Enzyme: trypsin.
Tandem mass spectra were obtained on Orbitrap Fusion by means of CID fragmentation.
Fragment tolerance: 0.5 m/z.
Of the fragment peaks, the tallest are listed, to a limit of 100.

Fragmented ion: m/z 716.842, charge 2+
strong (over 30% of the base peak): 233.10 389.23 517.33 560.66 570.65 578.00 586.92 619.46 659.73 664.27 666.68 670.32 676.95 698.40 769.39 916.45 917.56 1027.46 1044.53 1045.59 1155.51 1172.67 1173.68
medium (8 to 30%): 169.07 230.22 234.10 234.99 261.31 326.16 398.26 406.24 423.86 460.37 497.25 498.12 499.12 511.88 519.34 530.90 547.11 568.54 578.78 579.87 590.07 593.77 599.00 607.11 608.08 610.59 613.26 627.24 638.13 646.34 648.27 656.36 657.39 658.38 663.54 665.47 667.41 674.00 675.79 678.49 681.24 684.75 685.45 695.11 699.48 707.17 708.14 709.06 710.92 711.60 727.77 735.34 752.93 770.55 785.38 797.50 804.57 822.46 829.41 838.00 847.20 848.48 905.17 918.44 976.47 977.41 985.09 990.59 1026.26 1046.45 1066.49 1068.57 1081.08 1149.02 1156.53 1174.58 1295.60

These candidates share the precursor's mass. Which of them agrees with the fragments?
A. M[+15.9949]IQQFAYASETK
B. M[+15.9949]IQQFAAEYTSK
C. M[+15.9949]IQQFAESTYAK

B fits best.

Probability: 99%
Fragment ions:
627.24	y5
698.40	y6
769.39	y7
916.45	y8
1044.53	y9
1172.67	y10
586.92	y10++
389.23	b3
517.33	b4
664.27	b5
735.34	b6
646.34	b5-H2O
233.10	a2
708.14	parent-H2O++
665.47	b5 13C
699.48	y6 13C
770.55	y7 13C
1045.59	y9 13C